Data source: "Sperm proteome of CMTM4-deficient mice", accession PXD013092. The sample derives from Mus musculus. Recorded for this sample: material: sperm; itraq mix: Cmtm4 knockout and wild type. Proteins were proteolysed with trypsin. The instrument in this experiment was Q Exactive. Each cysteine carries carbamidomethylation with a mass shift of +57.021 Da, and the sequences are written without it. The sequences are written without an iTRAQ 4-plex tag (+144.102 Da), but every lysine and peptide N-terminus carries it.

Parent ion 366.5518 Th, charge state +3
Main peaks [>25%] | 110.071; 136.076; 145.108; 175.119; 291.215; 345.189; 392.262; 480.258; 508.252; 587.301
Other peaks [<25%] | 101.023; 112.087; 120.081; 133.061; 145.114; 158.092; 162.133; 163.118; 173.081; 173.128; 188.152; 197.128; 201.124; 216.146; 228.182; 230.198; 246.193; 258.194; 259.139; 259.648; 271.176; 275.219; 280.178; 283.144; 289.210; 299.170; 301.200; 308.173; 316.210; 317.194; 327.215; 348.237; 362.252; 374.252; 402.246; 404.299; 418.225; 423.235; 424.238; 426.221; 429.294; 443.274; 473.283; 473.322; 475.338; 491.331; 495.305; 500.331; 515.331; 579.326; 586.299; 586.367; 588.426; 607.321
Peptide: AEYVVTK - 98%
Elemental formula: C45[13C]6H84N10[15N]2O14; Calculated mass: 1096.6372 Da; Matched intensity: 55%; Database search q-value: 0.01; Species: Mus musculus
Matched peaks: 136.076 is imm. Y; 145.108 is tag ion; 173.128 is internal VT-CO; 188.152 is a1; 201.124 is internal VT; 216.146 is b1; 291.215 is y1; 317.194 is a2; 345.189 is b2; 374.252 is y2-H2O; 392.262 is y2; 473.322 is y3-H2O; 480.258 is a3; 491.331 is y3; 508.252 is b3; 579.326 is a4; 607.321 is b4